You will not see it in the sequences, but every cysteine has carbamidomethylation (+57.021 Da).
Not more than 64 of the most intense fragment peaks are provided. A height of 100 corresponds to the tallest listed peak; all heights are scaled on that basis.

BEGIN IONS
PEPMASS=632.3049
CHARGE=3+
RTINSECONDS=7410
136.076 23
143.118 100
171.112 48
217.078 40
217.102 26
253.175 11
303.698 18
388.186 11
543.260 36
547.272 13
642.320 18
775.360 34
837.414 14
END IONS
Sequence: GLADGLNAFFNPMKADVD (0.60)
What each peak is:
143.118 → a2
171.112 → b2
388.186 → y7^2
543.260 → internal PMKAD
547.272 → y5
775.360 → y7

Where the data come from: The biological source of the sample is Streptococcus mutans serotype C. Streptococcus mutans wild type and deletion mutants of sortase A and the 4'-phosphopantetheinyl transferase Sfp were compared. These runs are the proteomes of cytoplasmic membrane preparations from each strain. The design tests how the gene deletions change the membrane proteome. Experimental condition: material: cytoplasmic membrane; medium: Terleckyj defined medium; genotype: srtA deletion. The proteins had been digested by trypsin. Run on Q Exactive HF.